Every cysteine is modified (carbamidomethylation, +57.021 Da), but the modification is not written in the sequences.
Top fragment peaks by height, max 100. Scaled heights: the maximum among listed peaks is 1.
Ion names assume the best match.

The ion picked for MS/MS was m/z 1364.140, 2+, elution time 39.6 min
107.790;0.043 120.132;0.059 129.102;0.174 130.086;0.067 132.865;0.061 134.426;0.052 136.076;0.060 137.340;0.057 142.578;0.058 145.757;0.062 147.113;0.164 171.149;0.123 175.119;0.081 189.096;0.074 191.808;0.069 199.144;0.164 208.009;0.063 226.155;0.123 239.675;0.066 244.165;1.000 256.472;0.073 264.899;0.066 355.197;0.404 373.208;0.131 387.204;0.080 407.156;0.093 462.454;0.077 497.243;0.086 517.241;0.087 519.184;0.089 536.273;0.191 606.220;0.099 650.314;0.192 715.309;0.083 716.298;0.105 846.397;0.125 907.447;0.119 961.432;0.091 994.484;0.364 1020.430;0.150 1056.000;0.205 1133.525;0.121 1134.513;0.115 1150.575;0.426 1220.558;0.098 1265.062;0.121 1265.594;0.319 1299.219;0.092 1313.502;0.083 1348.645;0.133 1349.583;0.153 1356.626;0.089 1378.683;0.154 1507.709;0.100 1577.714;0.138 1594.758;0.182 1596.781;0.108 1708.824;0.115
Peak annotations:
ion	m/z
y1 +K	147.113
y2 +P	244.165
y3 +E	373.208
y4 +Y	536.273
y5 +N	650.314
y8 +GTV	907.447
y9 +S	994.484
y11 +GV	1150.575
y12 +D	1265.594
y13 +I	1378.683
y15 +SE	1594.758
y19^2	1056.000
y23^2	1265.062
b2 +VV	199.144
b9	1020.430
b12 +LSE	1349.583
y1-18	129.102
y1-17	130.086
y2-18	226.155
y3-18	355.197
a2	171.149
int NYE	407.156
int CKDL	517.241
int DN(+0.98)CK	519.184
Y immonium	136.076
Candidates, best first:
1. VVTSDN(+0.98)CKDLSEIDGVSGTVNYEPK 0.95
Molecular formula: C114H183N29O46S; Calculated mass: 2726.2593 Da; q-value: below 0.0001; Residues the ladder does not order: T3-N6, C7-D9, S11-E12, G15-V16, G18-V20

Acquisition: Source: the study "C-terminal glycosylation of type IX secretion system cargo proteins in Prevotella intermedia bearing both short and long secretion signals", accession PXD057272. Sample source (organism): Prevotella intermedia ATCC 25611 = DSM 20706. Recorded for this sample: strain: ATCC 25611; medium: brain-heart infusion and tryptic soy broth with hemin, vitamin K and cysteine; time: 24 h growth. The enzyme used for digestion was trypsin. Instrument for these spectra: Orbitrap Fusion Lumos.